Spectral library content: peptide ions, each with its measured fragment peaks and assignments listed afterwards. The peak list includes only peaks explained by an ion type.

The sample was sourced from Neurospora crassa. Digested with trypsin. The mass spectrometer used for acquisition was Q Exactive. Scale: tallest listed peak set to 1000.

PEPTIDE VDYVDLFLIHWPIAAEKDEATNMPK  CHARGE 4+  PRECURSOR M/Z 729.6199
102.06: 87 imm E, 104.05: 40 imm M, 110.07: 262 imm H, 120.08: 392 imm F, 129.10: 422 y1-H2O
130.09: 78 y1-NH3, 136.08: 1000 imm Y, 147.11: 162 y1, 159.09: 281 imm W, 187.11: 263 a2
215.10: 266 b2, 226.16: 85 y2-H2O, 244.17: 343 y2, 282.18: 32 int. PIA, 328.19: 50 int. VDL
364.24: 82 int. LIH, 374.24: 71 int. LFL, 376.19: 159 int. DLF, 378.17: 208 b3, 437.23: 81 int. IHW
489.27: 81 int. DLFL, 493.19: 35 int. DYVD, 511.30: 42 int. FLIH, 517.25: 39 y9^2, 550.31: 30 int. LIHW
590.30: 39 y5, 661.34: 59 y6, 757.88: 48 y14^2, 758.38: 55 y14^2 M+1, 850.92: 49 y15^2
851.43: 65 y15^2 M+1, 905.41: 99 y8, 919.45: 37 y16^2, 1233.58: 34 y11, 1304.63: 38 y12
1514.76: 128 y14
Confidence: firm

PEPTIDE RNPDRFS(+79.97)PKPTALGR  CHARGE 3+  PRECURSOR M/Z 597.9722
112.09: 248 imm R-NH3, 120.08: 763 imm F, 157.11: 171 y1-H2O, 158.09: 146 y1-NH3, 175.12: 778 y1
271.15: 96 b2, 320.17: 245 b5^2, 345.23: 65 y3, 369.19: 90 int. PDR, 393.71: 63 b6^2
428.21: 663 b7-H3PO4^2, 483.23: 149 b4, 500.28: 157 y5-NH3, 540.79: 123 b9-H3PO4^2, 565.32: 1000 precursor-H3PO4^3
614.36: 376 y6, 622.31: 67 b5-NH3, 712.40: 103 y13-H3PO4^2, 742.46: 58 y7, 839.52: 360 y8
Confidence: firm

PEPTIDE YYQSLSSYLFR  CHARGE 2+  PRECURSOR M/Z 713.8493
101.07: 182 imm Q, 112.09: 22 imm R-NH3, 120.08: 255 imm F, 136.08: 1000 imm Y, 158.09: 37 y1-NH3
173.13: 34 int. SL-CO, 175.12: 183 y1, 183.11: 22 int. SL-H2O, 198.09: 54 int. QS-H2O, 201.12: 34 int. SL
216.10: 54 int. QS, 233.17: 30 int. LF-CO, 249.16: 17 int. YL-CO, 251.10: 16 int. SY, 261.16: 25 int. LF
277.16: 22 int. YL, 292.13: 69 int. YQ, 299.14: 441 a2, 305.16: 63 y2-NH3, 320.12: 46 int. SSY-H2O
322.19: 72 y2, 327.13: 80 b2, 338.14: 26 int. SSY, 361.15: 25 int. YQS-H2O, 379.16: 16 int. YQS
418.25: 27 y3-NH3, 435.27: 47 y3, 455.20: 23 b3, 524.22: 16 b4-H2O, 541.79: 55 y9-H2O^2
598.34: 56 y4, 685.37: 103 y5, 754.40: 22 y6-H2O, 772.40: 296 y6, 885.48: 149 y7
972.52: 317 y8, 1082.57: 37 y9-H2O, 1083.55: 87 y9-NH3, 1100.58: 175 y9, 1263.63: 17 y10
Confidence: good

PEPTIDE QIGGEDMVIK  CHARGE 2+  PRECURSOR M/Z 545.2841
101.07: 220 a1, 102.06: 142 imm E, 104.05: 291 imm M, 129.10: 927 y1-H2O, 130.09: 583 y1-NH3
147.11: 1000 y1, 214.15: 786 a2, 224.14: 163 b2-H2O, 225.12: 300 b2-NH3, 228.13: 552 int. IGG
242.15: 77 b2, 242.19: 105 y2-H2O, 244.09: 188 int. GGE, 260.20: 680 y2, 282.15: 143 b3-NH3
284.09: 76 int. GED-H2O, 302.10: 110 int. GED, 346.14: 195 int. DMV, 359.12: 226 int. GGED, 359.27: 203 y3
376.12: 82 int. EDM, 490.31: 185 y4, 536.78: 75 precursor-NH3^2, 582.25: 473 b6-H2O, 583.24: 181 b6-NH3
605.34: 261 y5, 713.29: 497 b7-H2O, 716.37: 79 y6-H2O, 734.37: 95 y6, 791.39: 118 y7
812.36: 258 b8-H2O, 848.42: 493 y8
Confidence: firm

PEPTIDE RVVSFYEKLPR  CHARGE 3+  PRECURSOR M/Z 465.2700
102.06: 182 imm E, 112.09: 32 imm R-NH3, 120.08: 852 b2-NH3^2, 136.08: 1000 imm Y, 158.09: 39 y1-NH3
175.12: 590 y1, 248.67: 33 y4-NH3^2, 255.15: 194 y2-NH3, 256.17: 36 b2, 272.17: 310 y2
355.24: 45 b3, 385.26: 309 y3, 414.28: 50 a4, 424.27: 125 b4-H2O, 442.28: 296 b4
513.35: 390 y4, 561.35: 358 a5, 589.35: 439 b5, 624.38: 84 y5-H2O, 642.39: 315 y5
724.41: 187 a6, 752.40: 118 b6, 805.45: 104 y6, 881.45: 100 b7
Confidence: firm